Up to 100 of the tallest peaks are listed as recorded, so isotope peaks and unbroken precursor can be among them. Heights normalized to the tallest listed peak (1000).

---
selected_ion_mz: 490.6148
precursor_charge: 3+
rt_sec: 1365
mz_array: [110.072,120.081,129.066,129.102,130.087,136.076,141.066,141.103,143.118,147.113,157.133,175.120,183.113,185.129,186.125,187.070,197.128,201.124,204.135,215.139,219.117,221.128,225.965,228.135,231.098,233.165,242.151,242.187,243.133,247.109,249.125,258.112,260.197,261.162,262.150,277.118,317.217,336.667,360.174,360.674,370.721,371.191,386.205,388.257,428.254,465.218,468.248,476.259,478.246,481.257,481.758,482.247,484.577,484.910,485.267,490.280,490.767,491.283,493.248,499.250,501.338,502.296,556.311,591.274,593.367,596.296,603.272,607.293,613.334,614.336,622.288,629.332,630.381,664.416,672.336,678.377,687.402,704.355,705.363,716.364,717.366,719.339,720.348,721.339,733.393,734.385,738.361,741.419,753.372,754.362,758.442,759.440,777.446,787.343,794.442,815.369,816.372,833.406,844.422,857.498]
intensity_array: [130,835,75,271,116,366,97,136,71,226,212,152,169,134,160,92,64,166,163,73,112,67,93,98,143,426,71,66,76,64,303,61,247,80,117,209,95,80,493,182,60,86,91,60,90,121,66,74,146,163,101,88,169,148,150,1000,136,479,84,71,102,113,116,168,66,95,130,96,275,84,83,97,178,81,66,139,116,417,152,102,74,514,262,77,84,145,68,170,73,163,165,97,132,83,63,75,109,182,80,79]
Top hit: [+57.0215]-KAEVQVQELQLK
Estimated confidence: moderate, 80%
Close rivals: K[+57.0215]AEVQVQELQLK [very low, 10%]
Same sequence; the site is what is uncertain.
Neutral mass: 1468.823 Da
Ions assigned for the first candidate: b(2)-H2O^2 (120.081), y(1)-H2O (129.102), y(1)-NH3 (130.087), y(1) (147.113), b(1) (186.125), y(2)-H2O (242.187), y(2) (260.197), y(6)-H2O^2 (370.721), QEL internal (371.191), b(3) (386.205), y(3) (388.257), b(4)-NH3 (468.248), b(4) (485.267), QELQ internal (499.250), y(4) (501.338), b(5)-NH3 (596.296), b(5) (613.334), b(5) M+1 (614.336), y(5) (630.381), y(6)-NH3 (741.419), y(6) (758.442), y(6) M+1 (759.440), y(7) (857.498)

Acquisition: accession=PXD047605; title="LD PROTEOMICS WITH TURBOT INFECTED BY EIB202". Taxonomy: Scophthalmus maximus. The sample: material: liver lipid droplets; time: 48 hours post-injection; treatment: PBS injection (control). Proteolytic enzyme: trypsin. Tandem mass spectra were obtained on Q Exactive HF by means of HCD fragmentation.